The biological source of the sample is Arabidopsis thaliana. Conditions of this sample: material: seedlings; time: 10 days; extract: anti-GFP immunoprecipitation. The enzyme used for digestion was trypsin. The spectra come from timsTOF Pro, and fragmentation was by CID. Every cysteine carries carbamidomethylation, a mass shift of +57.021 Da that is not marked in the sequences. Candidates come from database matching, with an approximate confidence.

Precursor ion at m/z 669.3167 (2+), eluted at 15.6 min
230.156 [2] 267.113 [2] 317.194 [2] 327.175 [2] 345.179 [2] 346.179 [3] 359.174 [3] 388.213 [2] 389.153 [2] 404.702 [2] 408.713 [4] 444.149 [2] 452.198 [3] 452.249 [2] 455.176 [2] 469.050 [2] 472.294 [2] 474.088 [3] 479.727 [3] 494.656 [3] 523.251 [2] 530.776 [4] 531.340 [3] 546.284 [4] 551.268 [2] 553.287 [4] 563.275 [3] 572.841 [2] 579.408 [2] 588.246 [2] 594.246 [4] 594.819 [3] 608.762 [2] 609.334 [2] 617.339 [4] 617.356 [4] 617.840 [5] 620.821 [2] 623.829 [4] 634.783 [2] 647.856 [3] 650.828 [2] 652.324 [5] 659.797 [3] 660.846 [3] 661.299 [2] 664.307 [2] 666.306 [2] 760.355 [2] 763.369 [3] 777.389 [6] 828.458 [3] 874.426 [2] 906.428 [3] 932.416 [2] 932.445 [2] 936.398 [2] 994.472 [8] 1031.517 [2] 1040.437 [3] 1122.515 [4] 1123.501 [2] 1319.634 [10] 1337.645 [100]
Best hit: SKESEIEEVCK
Certainty: fairly confident, 90%
Modified residues: only the fixed ones
Chemical formula: C54H92N14O23S
Monoisotopic mass: 1336.6180 Da
Precursor error: +0.6 ppm
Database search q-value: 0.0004
Measured neutral mass: 1336.619 Da
Order not shown by the fragments: S1-K2, C10-K11
Fragment matches: b3-H2O 327.18, b3 345.18, y5 664.31, y6-NH3 760.36, y6 777.39, y7 906.43, b8 932.42, b9 1031.52, y9 1122.52